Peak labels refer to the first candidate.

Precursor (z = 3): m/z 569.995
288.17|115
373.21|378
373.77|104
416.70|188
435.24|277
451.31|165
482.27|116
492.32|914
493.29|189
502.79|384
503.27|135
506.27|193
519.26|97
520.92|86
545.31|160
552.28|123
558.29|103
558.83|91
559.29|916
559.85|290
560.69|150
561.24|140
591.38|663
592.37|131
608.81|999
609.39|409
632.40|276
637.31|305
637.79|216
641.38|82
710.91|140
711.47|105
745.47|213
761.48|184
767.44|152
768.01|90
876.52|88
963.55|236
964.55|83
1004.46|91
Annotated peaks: 288.17 y2 | 435.24 y3 | 492.32 y4 | 591.38 y5 | 761.48 y7 | 876.52 y8 | 963.55 y9 | 482.27 y9++ | 632.40 b4 | 745.47 b5 | 1004.46 b8 | 502.79 b8++ | 559.29 b9++ | 608.81 b10++ | 637.31 b11++ | 710.91 b12++ | 767.44 b13++ | 558.29 b3-NH3 or y11-H2O++ | 493.29 y4 M+1 | 592.37 y5 M+1 | 964.55 y9 M+1
Leading candidate: (tmtpro)-AAQGISDGIVGFLR (99%)
Modifications: a TMTpro tag on the N-terminus; Elemental formula: C70[13C]7H127N19[15N]2O22; Intensity explained: 67%; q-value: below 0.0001; Precursor neutral mass: 1706.963 Da; Stretches of unproven order: A1-G4

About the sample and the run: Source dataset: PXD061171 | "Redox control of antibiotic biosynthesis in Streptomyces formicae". Organism of origin: Streptomyces formicae. Experimental condition: material: whole-cell biomass; medium: SFM agar; time: 5 days growth. The digestion used trypsin. Peptides were fragmented with CID and the spectra were recorded on Orbitrap Eclipse. MS2 resolution: low (0.5 m/z tolerance).